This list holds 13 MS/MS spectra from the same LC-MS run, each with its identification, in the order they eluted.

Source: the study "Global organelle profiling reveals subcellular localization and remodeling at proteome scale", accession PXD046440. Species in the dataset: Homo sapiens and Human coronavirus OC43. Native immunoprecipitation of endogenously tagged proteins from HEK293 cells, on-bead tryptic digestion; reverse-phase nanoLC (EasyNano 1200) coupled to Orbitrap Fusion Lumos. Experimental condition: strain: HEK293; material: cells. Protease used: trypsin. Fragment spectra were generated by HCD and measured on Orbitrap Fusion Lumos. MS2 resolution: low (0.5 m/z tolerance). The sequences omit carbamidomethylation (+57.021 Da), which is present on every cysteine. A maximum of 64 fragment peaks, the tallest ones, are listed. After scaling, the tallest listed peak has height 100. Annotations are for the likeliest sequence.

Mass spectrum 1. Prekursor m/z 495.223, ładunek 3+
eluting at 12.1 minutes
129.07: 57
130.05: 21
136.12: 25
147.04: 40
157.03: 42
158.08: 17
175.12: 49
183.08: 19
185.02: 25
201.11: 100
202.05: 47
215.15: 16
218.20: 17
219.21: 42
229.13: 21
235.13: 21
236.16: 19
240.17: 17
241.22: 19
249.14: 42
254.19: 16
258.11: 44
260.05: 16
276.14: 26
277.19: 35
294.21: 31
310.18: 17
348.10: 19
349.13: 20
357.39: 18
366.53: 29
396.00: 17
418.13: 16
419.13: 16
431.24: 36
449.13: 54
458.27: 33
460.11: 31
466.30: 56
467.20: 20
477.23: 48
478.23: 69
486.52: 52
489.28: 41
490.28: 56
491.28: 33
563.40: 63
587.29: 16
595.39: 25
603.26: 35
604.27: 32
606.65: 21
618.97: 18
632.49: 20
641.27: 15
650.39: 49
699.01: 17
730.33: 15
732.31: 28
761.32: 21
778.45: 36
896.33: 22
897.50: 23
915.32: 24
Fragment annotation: y1 +K = 147.04 | y2 +E = 276.14 | y6 = 778.45 | y7 +H = 915.32 | y7++ = 458.27 | y9++ +PI = 563.40 | y10++ +S = 606.65 | y11++ +S = 650.39 | y12++ +P = 699.01 | y12+++ = 466.30 | b2 +SP = 185.02 | b8++ = 418.13 | y1-H2O = 129.07 | b3-H2O = 254.19 | a2 = 157.03 | parent-H2O+++ = 489.28
Leading candidate: SPSSPIHEEDEEK (99%)
Formula: C61H94N16O27
Calculated monoisotopic mass: 1482.6474 Da

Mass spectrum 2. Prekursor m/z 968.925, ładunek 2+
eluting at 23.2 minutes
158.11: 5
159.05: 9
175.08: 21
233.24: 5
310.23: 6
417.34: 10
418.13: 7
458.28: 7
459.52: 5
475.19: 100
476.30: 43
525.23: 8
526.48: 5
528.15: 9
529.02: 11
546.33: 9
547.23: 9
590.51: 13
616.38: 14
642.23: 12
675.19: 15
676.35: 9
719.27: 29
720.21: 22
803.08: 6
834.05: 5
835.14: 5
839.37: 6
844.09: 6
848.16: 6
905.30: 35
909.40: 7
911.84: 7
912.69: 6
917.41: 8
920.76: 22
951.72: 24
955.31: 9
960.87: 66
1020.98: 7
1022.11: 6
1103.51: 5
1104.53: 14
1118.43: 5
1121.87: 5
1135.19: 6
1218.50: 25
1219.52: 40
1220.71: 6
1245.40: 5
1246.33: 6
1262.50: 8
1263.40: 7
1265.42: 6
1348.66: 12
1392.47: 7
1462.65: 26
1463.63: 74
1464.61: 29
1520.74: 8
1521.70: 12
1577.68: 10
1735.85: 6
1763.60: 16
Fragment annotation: y1 +R = 175.08 | y4 +GGW = 475.19 | y6 +ED = 719.27 | y11 = 1262.50 | b3 +IFR = 417.34 | b4 +E = 546.33 | b5 +E = 675.19 | b7 +QN = 917.41 | b9 +GE = 1103.51 | b10 +D = 1218.50 | b12 +ED = 1462.65 | y1-NH3 = 158.11 | y4-NH3 = 458.28 | y11-NH3 = 1245.40 | b4-H2O = 528.15 | a2 = 233.24 | parent-NH3++ = 960.87 | immonium W = 159.05 | y4 13C = 476.30 | y11 13C = 1263.40
Leading candidate: IFREEQNGEDEDGGWR (99%)
Formula: C81H117N25O31
Calculated monoisotopic mass: 1935.8347 Da

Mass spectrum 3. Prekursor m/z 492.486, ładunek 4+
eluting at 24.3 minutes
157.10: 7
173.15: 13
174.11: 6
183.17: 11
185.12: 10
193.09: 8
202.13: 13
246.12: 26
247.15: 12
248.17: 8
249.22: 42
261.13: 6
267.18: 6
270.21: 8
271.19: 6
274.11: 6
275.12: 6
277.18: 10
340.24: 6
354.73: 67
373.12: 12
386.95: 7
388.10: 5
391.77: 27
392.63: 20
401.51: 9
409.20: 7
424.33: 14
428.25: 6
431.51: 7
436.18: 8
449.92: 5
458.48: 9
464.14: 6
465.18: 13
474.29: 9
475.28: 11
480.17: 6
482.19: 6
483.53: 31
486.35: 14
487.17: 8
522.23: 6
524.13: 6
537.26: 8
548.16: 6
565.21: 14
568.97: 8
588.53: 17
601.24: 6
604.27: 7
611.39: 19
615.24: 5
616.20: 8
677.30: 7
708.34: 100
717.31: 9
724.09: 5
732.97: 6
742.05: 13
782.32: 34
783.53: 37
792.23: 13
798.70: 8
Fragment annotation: y8++ = 401.51 | y9++ +N = 458.48 | y11++ +PY = 588.53 | b4 = 548.16 | b5 +E = 677.30 | b6 +D = 792.23 | b13++ = 732.97 | y4-NH3 = 486.35 | a3 or y7++ = 373.12
Leading candidate: ERDFEDPYNGPGSSLRK (85%)
Formula: C84H127N25O30
Calculated monoisotopic mass: 1965.9181 Da

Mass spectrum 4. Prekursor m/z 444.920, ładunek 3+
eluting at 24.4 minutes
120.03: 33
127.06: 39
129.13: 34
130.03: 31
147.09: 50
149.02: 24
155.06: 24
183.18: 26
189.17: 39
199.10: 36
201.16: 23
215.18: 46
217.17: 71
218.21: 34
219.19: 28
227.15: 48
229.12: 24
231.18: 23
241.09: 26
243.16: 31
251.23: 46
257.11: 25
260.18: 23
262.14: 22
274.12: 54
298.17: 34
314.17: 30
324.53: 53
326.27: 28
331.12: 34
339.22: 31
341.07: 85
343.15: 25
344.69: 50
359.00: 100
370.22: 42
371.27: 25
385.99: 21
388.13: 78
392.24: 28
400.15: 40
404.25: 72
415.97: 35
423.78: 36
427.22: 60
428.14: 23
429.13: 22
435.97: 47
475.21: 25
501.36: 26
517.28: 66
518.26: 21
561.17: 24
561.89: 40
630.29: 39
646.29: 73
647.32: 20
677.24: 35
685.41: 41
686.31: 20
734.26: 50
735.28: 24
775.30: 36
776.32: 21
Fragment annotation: y1 +K = 147.09 | y2 +I = 260.18 | y4 +SQ = 475.21 | y6 +PL = 685.41 | y6++ = 343.15 | b4 = 501.36 | b5++ +M(+15.99) = 324.53 | y1-H2O = 129.13 | b2 or b4++ = 251.23 | y3-H2O or b3-H2O = 370.22 | y3 or b3 = 388.13 | y6 13C = 686.31
Leading candidate: HIHLM(+15.99)PLSQIK (98%)
Formula: C60H101N17O15S
Calculated monoisotopic mass: 1331.7384 Da

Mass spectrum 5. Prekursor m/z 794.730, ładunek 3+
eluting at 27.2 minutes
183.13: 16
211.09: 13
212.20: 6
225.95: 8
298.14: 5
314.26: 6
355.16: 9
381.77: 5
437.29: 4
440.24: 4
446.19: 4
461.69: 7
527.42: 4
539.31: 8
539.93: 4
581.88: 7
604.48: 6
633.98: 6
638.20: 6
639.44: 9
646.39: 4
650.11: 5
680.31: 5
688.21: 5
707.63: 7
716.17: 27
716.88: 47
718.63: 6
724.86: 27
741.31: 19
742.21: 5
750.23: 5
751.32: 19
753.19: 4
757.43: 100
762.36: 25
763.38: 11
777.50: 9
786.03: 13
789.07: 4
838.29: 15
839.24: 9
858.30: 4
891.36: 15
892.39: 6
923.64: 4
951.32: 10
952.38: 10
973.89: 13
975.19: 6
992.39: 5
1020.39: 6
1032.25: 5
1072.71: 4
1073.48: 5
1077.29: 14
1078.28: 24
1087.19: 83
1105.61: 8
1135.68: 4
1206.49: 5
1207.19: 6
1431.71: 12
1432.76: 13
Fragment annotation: y5 = 604.48 | y7 +GT = 762.36 | y7++ = 381.77 | y8 +E = 891.36 | y8++ = 446.19 | y9 +E = 1020.39 | y10 +G = 1077.29 | y10++ = 539.31 | y11 +E = 1206.49 | y12++ +A = 639.44 | y14 +PG = 1431.71 | y14++ = 716.17 | y18++ = 923.64 | y19++ +T = 973.89 | y21+++ +PQ = 724.86 | y22+++ +P = 757.43 | b2 +LP = 211.09 | b6 = 650.11 | b9 +EGD = 951.32 | b11 +PG = 1105.61 | y6-NH3 = 688.21 | a2 = 183.13 | a7 or y22-H2O+++ = 751.32 | y7 13C = 763.38 | y8 13C = 892.39 | y14 13C = 1432.76
Leading candidate: LPPQTLEGDPGAEGEEGTTTVRK (99%)
Formula: C100H164N28O39
Calculated monoisotopic mass: 2381.1710 Da

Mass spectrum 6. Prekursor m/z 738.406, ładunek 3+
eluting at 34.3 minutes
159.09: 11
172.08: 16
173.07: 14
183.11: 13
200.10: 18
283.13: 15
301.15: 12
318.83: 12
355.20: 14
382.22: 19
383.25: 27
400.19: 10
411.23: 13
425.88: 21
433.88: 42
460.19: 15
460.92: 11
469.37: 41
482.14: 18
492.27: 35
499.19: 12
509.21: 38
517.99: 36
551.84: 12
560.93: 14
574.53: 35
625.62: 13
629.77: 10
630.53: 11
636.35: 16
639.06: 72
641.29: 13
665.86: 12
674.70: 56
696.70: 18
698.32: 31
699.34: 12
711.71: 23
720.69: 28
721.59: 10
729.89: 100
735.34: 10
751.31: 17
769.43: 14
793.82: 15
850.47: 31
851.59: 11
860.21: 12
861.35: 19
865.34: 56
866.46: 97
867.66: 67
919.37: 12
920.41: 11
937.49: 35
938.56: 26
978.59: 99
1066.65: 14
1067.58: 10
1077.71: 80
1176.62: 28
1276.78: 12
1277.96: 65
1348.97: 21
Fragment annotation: y6 = 641.29 | y7 +G = 698.32 | y8 +A = 769.43 | y9 +P = 866.46 | y9++ = 433.88 | y11 +EA = 1066.65 | b3++ +QRL = 200.10 | b4 +T = 499.19 | b5 +H = 636.35 | b5++ = 318.83 | b6 +V = 735.34 | b7 +D = 850.47 | b7++ = 425.88 | b9++ +SP = 517.99 | b10++ +L = 574.53 | b10+++ = 383.25 | b12++ +EA = 674.70 | y8-H2O = 751.31 | b8-H2O = 919.37 | y10++ or b8++ = 469.37 | b4-NH3 or b13+++ = 482.14 | b11-H2O++ or y13-H2O++ = 629.77 | y13++ or b11++ = 639.06 | y10 or b8 = 937.49 | y13 or b11 = 1276.78 | y7 13C = 699.34 | b7 13C = 851.59 | y11 13C = 1067.58
Leading candidate: QRLTHVDSPLEAPAGPLGQVK (99%)
Formula: C97H161N29O30
Calculated monoisotopic mass: 2212.1964 Da

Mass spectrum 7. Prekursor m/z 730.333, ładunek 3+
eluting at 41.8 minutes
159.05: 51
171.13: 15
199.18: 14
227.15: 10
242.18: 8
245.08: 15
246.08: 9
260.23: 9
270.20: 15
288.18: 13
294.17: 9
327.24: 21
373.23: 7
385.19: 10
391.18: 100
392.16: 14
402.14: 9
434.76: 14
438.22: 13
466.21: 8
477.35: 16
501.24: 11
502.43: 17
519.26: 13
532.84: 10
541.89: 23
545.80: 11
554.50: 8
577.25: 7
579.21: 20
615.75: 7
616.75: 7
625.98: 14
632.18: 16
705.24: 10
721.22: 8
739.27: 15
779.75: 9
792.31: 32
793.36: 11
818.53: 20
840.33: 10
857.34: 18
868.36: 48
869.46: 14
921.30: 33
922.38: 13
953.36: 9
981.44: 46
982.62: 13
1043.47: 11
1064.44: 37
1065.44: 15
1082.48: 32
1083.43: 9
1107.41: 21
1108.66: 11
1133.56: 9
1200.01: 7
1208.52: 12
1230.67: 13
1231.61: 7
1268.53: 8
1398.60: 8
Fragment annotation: y2 +M(+15.99)K = 294.17 | y3 +P = 391.18 | y4 +Q = 519.26 | y4++ = 260.23 | y5 +L = 632.18 | y6 +C = 792.31 | y7 +E = 921.30 | y8 +W = 1107.41 | y8++ = 554.50 | y9 +T = 1208.52 | b4 = 466.21 | b5 +I = 579.21 | b6 +C = 739.27 | b7 +E = 868.36 | b7++ = 434.76 | b8 +I = 981.44 | b9 +T = 1082.48 | b9++ = 541.89 | b10 +W = 1268.53 | b12++ +EC = 779.75 | y3-H2O = 373.23 | y4-H2O = 501.24 | b6-H2O = 721.22 | b9-H2O = 1064.44 | b9-H2O++ = 532.84 | a7 = 840.33 | immonium W = 159.05 | y3 13C = 392.16 | y6 13C = 793.36 | b7 13C = 869.46 | y7 13C = 922.38 | b8 13C = 982.62 | b9-H2O 13C = 1065.44 | b9 13C = 1083.43
Leading candidate: VNDHICEITWECLQPM(+15.99)K (99%)
Formula: C93H145N25O30S3
Calculated monoisotopic mass: 2187.9751 Da

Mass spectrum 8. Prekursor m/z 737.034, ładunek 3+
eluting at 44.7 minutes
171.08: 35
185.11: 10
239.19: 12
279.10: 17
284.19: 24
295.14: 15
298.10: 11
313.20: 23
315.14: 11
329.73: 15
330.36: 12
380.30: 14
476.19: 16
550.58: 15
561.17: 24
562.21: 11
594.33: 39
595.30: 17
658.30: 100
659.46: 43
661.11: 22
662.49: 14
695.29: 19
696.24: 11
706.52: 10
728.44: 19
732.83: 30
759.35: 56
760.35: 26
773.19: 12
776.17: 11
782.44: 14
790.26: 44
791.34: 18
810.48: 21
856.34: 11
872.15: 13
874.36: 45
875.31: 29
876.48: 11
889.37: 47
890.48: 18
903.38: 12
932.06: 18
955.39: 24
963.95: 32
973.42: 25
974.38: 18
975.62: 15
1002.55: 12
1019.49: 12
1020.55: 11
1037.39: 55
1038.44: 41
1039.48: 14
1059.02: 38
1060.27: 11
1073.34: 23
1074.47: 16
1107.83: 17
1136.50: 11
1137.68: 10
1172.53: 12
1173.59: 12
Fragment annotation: y5 = 561.17 | y6 +P = 658.30 | y6++ = 329.73 | y8 +DT = 874.36 | y9 +Y = 1037.39 | y10 +V = 1136.50 | b2 +GL = 171.08 | b3 +L = 284.19 | b11 = 1172.53 | y8-H2O = 856.34 | b18-H2O++ = 973.42 | y7++ or b7++ = 380.30 | y7 or b7 = 759.35 | y5 13C = 562.21 | y6 13C = 659.46 | y8 13C = 875.31 | y9 13C = 1038.44
Leading candidate: GLLPSQYGQEVYDTPPM(+15.99)AVK (90%)
Formula: C99H153N23O32S
Calculated monoisotopic mass: 2208.0773 Da

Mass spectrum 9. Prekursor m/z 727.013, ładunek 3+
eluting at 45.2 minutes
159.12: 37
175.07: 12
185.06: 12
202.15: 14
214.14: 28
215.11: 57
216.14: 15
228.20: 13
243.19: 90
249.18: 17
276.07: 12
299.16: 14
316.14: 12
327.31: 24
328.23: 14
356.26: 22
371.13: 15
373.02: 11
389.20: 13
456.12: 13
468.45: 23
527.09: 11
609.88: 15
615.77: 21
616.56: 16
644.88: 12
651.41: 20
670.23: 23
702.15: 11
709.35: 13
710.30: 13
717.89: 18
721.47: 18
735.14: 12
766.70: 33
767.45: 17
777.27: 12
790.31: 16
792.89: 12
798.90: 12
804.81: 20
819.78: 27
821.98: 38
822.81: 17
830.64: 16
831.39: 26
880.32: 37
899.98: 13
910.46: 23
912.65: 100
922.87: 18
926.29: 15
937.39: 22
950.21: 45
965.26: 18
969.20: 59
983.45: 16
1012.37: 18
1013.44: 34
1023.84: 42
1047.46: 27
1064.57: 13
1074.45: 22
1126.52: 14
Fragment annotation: y1 +R = 175.07 | y7 = 910.46 | y8 +H = 1047.46 | y10++ +QI = 644.88 | y12++ +ED = 766.70 | y14++ +YQ = 912.65 | y15++ +I = 969.20 | b2 +LE = 243.19 | b3 +I = 356.26 | y2-H2O = 228.20 | y13-H2O++ = 821.98 | a2 = 215.11 | y4 or y7++ = 456.12
Leading candidate: LEIYQEDQIHFM(+15.99)CPLAR (99%)
Formula: C96H147N25O29S2
Calculated monoisotopic mass: 2178.0238 Da

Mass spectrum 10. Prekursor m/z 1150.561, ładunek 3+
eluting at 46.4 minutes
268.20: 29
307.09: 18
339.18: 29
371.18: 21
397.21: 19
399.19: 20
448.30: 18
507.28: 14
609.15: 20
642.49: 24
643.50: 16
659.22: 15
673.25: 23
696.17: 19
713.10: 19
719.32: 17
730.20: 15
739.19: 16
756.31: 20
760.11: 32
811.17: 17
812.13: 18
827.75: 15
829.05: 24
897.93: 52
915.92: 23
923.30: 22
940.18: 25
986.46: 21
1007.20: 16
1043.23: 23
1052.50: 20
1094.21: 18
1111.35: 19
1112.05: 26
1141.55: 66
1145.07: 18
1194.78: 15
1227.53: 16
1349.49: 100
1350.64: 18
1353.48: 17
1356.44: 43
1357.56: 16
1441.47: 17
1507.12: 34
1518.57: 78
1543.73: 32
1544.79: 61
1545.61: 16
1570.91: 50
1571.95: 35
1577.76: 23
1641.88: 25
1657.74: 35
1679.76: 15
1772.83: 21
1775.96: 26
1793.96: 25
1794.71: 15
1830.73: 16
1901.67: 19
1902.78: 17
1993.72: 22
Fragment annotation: y13 = 1356.44 | y20++ = 1052.50 | y23++ +TLA = 1194.78 | y26++ +PPD = 1349.49 | y28++ +AL = 1441.47 | y30++ +PG = 1518.57 | b18 = 1772.83 | y20-H2O++ = 1043.23 | y31-H2O++ = 1544.79 | b4-H2O = 397.21 | b17-H2O = 1657.74 | y13 13C = 1357.56
Leading candidate: QNTAPGALPPDTLAEAQPPSHPPSFNGEGLEGPR (85%)
Formula: C150H229N43O51
Calculated monoisotopic mass: 3448.6648 Da

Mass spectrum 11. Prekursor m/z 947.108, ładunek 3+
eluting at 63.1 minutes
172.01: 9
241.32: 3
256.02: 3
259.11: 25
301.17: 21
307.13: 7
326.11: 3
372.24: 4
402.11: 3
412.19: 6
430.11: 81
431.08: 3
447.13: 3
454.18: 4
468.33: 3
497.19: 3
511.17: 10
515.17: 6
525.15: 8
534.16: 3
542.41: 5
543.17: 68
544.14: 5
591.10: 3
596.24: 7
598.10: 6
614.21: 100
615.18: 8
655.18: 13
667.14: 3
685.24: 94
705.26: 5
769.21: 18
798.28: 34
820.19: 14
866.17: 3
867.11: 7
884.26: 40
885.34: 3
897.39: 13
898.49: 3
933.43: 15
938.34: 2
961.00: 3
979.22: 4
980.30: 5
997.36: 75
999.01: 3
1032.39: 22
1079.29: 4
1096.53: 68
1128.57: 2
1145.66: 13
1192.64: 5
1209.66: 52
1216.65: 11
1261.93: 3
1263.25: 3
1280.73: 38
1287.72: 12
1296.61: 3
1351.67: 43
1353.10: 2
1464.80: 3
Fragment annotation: y2 +CK = 307.13 | y3 +M(+15.99) = 454.18 | y4 +G = 511.17 | y4++ = 256.02 | y5 +S = 598.10 | y6 +G = 655.18 | y7 +N = 769.21 | y8 +D = 884.26 | y9 +I = 997.36 | y10 +V = 1096.53 | y11 +L = 1209.66 | y15++ = 798.28 | y9-NH3 = 980.30 | y8 13C = 885.34
Leading candidate: ALQLNELTMDDDTAVLVIDNGSGM(+15.99)CK (90%)
Formula: C116H195N31O45S3
Calculated monoisotopic mass: 2838.3085 Da

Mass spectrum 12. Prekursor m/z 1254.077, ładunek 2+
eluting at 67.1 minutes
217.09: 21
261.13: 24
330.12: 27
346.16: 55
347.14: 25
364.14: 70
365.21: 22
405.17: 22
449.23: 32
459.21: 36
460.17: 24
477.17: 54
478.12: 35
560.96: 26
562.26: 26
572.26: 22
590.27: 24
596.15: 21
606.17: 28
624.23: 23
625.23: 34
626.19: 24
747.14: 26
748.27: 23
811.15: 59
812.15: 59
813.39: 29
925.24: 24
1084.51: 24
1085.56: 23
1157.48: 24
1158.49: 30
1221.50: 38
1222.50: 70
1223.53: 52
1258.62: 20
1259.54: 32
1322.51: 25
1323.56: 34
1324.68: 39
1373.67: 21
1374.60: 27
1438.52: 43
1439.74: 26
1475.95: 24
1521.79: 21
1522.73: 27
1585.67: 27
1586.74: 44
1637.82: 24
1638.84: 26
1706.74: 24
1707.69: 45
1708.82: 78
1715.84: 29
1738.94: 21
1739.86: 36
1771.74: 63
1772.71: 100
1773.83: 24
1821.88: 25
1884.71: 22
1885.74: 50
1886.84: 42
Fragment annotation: y5 = 625.23 | y6 +W = 811.15 | y10 = 1221.50 | y11 +T = 1322.51 | b3 +FSE = 364.14 | b4 +I = 477.17 | b5 +F = 624.23 | b2-H2O = 217.09 | b3-H2O = 346.16 | b4-H2O = 459.21 | b5-H2O = 606.17 | a4 = 449.23 | a10 = 1157.48 | b3 13C = 365.21
Leading candidate: FSEIFLGEFDTPEAIWSSEM(+15.99)R (90%)
Formula: C114H163N25O37S
Calculated monoisotopic mass: 2506.1362 Da

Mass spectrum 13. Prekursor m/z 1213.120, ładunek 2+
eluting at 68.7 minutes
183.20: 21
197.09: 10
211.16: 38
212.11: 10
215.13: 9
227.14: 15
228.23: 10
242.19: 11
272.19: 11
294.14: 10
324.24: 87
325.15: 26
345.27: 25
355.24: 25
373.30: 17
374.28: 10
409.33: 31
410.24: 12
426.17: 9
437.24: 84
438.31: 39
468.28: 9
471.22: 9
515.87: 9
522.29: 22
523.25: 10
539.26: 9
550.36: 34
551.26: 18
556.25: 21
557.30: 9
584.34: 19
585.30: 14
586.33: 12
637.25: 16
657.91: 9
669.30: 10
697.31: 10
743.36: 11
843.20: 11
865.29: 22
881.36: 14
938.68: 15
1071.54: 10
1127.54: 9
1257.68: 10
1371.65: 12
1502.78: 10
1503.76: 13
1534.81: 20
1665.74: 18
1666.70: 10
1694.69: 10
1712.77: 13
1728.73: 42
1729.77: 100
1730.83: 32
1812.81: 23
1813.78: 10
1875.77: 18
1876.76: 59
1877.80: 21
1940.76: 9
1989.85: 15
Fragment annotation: y2 +FK = 294.14 | y4 +MM = 556.25 | y9 = 1071.54 | y13 = 1502.78 | y15 +PE = 1728.73 | y16 +F = 1875.77 | y16++ = 938.68 | b2 +LP = 211.16 | b3 +I = 324.24 | b4 +L = 437.24 | b5 +I = 550.36 | b6 +F = 697.31 | y4-NH3 = 539.26 | y5-H2O = 637.25 | b15-H2O = 1665.74 | a2 = 183.20 | a4 = 409.33 | a5 = 522.29 | y4 13C = 557.30 | b15-H2O 13C = 1666.70
Leading candidate: LPILIFPEGTCINNTSVMMFK (99%)
Formula: C110H177N25O30S3
Calculated monoisotopic mass: 2424.2255 Da